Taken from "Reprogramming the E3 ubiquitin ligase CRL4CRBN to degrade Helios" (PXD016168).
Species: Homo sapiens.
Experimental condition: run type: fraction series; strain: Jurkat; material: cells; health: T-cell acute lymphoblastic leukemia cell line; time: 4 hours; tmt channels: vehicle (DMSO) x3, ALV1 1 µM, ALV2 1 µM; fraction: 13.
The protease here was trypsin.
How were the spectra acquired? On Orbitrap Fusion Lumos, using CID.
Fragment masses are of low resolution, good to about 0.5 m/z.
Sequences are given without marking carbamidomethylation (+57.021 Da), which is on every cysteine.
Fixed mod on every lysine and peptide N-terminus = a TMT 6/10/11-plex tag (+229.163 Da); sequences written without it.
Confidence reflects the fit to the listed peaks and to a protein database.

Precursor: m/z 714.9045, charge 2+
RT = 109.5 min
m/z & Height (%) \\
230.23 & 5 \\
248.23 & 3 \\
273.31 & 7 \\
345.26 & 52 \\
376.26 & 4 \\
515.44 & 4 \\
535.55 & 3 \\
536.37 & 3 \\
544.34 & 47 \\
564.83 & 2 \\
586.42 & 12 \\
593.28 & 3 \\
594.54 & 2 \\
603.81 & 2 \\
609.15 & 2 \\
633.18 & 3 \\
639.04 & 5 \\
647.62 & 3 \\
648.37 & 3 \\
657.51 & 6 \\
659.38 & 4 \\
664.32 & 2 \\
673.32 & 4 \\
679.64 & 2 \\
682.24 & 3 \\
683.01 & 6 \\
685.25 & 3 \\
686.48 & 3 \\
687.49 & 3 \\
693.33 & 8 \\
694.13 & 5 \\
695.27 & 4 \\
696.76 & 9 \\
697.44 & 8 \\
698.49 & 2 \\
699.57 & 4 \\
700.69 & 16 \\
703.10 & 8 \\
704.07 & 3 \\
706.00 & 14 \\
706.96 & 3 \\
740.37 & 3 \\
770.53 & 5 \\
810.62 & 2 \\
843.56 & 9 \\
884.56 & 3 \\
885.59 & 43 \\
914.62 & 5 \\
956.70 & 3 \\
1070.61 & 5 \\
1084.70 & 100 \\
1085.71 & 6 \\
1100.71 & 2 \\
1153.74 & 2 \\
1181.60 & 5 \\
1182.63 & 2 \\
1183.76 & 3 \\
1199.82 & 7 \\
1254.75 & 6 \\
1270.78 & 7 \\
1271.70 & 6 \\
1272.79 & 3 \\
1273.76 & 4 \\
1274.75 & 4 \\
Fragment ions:
1084.70 → y11+
345.26 → b1+
544.34 → y5+
885.59 → b7+
706.00 → p-H2O++
586.42 → b4+
843.56 → y8+
657.51 → b5+
1085.71 → y11+ iso1
1254.75 → b11+
914.62 → y9+
770.53 → b6+
1070.61 → b9+
659.38 → y6+
515.44 → b3+
956.70 → b8+
1183.76 → b10+
ID: N(+0.98)GLAALDANIAR
Match probability: 99%
Other possibilities: none close
Modified residues: deamidation on N1 | Error: +0.6 ppm | From protein: Coiled-coil domain-containing protein 14 (CCDC14, Q49A88) | Position in protein: 930-941 | Organism: Homo sapiens | Precursor neutral mass: 1427.794 Da | Residues whose order the peaks leave open: G2-L3